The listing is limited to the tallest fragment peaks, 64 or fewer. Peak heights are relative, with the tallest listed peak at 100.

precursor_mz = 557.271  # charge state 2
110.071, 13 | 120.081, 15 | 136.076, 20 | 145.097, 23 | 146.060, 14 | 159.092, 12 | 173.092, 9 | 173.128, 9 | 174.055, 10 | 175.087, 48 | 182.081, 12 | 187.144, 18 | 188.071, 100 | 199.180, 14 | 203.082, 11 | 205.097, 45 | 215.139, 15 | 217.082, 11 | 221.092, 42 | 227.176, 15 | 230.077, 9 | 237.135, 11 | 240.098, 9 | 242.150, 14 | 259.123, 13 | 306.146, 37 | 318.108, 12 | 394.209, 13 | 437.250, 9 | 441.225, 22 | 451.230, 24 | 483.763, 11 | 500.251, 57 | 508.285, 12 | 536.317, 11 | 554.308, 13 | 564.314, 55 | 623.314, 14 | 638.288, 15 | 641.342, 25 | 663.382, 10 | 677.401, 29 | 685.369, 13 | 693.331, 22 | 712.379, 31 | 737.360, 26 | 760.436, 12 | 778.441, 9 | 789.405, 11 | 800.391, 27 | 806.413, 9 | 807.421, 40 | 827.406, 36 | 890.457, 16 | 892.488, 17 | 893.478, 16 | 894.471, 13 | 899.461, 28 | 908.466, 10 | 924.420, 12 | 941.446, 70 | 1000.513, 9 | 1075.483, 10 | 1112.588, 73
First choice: ATNDASLHVW, almost certain, 99%
Formula: C49H72N14O16
Theoretical neutral mass: 1112.5251 Da
Bonds covered: 7 of 9
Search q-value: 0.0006
From protein: Integrator complex assembly factor WDR73 (WDR73, Q6P4I2)
Residues: 360-369
Precursor neutral mass: 1112.527 Da
Order not shown by the fragments: A1-T2, H8-V9
Explained peaks: 205.097 y1, 441.225 y3, 554.308 y4, 641.342 y5, 712.379 y6, 827.406 y7, 941.446 y8, 173.092 b2, 924.420 y8-NH3, 145.097 a2, 437.250 internal-SLHV, 110.071 imm(H), 159.092 imm(W)

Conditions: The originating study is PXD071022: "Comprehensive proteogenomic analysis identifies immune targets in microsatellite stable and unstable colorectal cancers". The specimen is from Homo sapiens. Recorded for this sample: material: primary tumor tissue (large intestine); clinical group: colorectal adenocarcinoma; extract: HLA class I peptides (W6/32 immunoprecipitation). Sample preparation did not include digestion with a protease. Mass spectrometer: Orbitrap Ascend.